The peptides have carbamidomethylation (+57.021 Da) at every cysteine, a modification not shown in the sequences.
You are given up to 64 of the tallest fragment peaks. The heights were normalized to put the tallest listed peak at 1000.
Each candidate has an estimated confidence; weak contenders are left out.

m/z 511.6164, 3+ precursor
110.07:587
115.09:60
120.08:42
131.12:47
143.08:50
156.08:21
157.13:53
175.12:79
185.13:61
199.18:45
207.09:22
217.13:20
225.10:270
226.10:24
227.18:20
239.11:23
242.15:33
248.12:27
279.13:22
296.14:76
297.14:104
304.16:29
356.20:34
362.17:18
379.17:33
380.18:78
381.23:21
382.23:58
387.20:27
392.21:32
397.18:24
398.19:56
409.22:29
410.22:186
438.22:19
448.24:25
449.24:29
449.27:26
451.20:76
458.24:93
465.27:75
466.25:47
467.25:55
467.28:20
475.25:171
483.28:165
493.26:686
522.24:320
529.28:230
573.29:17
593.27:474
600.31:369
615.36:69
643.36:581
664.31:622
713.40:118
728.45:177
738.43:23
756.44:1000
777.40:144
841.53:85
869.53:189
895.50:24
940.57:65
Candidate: RPFELLIAAAM(+15.99)ER
Probability correct: 99%
Mods: oxidation on M11
Elemental formula: C68H113N19O19S
Monoisotopic mass: 1531.8181 Da
Error: +6.1 ppm
Explained intensity: 63%
Backbone bonds with an ion: 8 of 12
Protein match: PHD finger protein 12 (PHF12, Q96QT6)
Protein positions: 208-220
Organism: Homo sapiens
Measured neutral mass: 1531.827 Da
Stretches of unproven order: R1-L5
Fragment assignments: internal AA-28 (115.09), imm F (120.08), internal AA (143.08), internal IA-28 (157.13), y1 (175.12), internal IA (185.13), internal LL-28 (199.18), internal LL (227.18), y5^2 (297.14), y2 (304.16), y3-64 (387.20), y3 (451.20), y4-64 (458.24), y4 (522.24), y5-64 (529.28), y5 (593.27), y6-64 (600.31), a5 (615.36), b5 (643.36), y6 (664.31), y7-64 (713.40), a6 (728.45), b6-18 (738.43), b6 (756.44), y7 (777.40), a7 (841.53), b7 (869.53), b8 (940.57)

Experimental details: Source organism: Homo sapiens. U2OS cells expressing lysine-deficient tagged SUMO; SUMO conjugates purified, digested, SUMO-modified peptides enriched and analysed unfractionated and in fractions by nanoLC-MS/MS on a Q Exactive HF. Sample details: strain: U2OS; material: cells; method: Q Exactive HF; fraction: F4. Digested with trypsin. Fragmentation was carried out by HCD.